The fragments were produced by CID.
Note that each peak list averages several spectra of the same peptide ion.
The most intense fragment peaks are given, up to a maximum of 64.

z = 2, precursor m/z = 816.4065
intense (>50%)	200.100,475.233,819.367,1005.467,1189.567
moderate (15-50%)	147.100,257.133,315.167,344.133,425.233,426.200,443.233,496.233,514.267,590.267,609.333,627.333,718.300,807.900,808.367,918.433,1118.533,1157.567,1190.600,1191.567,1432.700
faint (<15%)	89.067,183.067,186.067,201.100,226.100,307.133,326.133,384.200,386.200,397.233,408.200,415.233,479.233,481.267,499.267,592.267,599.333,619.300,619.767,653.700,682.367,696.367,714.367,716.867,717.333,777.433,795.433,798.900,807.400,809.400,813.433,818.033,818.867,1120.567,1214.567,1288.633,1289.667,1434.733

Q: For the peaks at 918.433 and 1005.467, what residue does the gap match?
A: The interval measures 87.034 and matches serine (S), residue mass 87.032.

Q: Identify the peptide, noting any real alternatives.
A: AQGSVALSVTQDPAC(cam)K
How sure: very high

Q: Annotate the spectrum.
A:
307.133  y2 +C(cam)K
475.233  y4 +PA
590.267  y5 +D
718.300  y6 +Q
819.367  y7 +T
918.433  y8 +V
1005.467  y9 +S
1118.533  y10 +L
1189.567  y11 +A
1288.633  y12 +V
1432.700  y14 +GS
716.867  y14(2+)
200.100  b2 +AQ
257.133  b3 +G
443.233  b5 +SV
514.267  b6 +A
627.333  b7 +L
714.367  b8 +S
813.433  b9 +V
1157.567  b12 +TQD
326.133  b4-18
426.200  b5-17
496.233  b6-18
609.333  b7-18
696.367  b8-18
795.433  b9-18
415.233  a5
807.400  p-18(2+)
807.900  p-17(2+)
315.167  int GSVA
201.100  b2 13C